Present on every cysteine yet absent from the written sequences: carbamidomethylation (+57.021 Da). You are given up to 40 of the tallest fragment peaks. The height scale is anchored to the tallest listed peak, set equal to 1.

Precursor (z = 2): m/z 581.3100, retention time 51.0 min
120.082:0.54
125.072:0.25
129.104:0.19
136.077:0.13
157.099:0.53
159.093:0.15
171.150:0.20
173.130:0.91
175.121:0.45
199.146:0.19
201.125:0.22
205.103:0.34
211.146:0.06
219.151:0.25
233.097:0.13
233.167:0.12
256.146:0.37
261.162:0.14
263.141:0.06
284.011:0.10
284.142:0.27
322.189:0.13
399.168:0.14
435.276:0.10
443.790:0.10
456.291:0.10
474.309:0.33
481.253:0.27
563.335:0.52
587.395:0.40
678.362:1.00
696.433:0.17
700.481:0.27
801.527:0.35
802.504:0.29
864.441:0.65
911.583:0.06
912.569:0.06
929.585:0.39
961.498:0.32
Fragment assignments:
y5	678.362
a2	173.130
y6	864.441
imm(F)	120.082
y4	563.335
y1	175.121
internal PW-CO	256.146
y7	961.498
internal PW	284.142
y7²⁺	481.253
b2	201.125
imm(W)	159.093
internal PWD	399.168
internal LF	261.162
y2	322.189
internal LF-CO	233.167
y3	435.276
Top candidate: TVPWDQLFR [99%]
Modified residues: none; Monoisotopic mass: 1160.5978 Da; Mass error: +6.5 ppm; Share of listed intensity explained: 56%; Bond coverage: 7 of 8; Protein match: Receptor tyrosine-protein kinase erbB-2 (ERBB2, P04626); Species: Homo sapiens; Order not fixed by the main ion series: T1-V2

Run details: Sampled organism(s): Homo sapiens. How were the ions fragmented? By HCD.